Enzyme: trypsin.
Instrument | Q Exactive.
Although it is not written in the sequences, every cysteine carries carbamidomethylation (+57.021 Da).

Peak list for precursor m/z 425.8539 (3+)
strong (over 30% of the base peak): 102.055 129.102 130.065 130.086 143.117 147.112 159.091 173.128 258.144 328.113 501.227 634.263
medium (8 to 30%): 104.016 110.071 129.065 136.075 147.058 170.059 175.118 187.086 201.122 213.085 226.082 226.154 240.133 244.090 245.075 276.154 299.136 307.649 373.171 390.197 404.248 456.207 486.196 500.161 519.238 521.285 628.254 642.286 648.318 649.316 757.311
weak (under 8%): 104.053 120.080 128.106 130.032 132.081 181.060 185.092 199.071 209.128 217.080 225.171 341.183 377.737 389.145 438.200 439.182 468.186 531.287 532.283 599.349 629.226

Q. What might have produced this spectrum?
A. KPDDWDENEK (near certain, 99%)

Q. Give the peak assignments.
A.
147.11,y1 +K
276.15,y2 +E
390.20,y3 +N
519.24,y4 +E
634.26,y5 +D
468.19,y7^2 +DW
226.15,b2 +KP
341.18,b3 +D
456.21,b4 +D
642.29,b5 +W
757.31,b6 +D
129.10,y1-H2O
130.09,y1-NH3
258.14,y2-H2O
373.17,y3-NH3
187.09,y3-NH3^2
501.23,y4-H2O
209.13,b2-NH3
438.20,b4-H2O
439.18,b4-NH3
328.11,internal-PDD
102.06,Imm-E
159.09,Imm-W

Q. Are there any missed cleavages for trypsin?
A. Count: 0.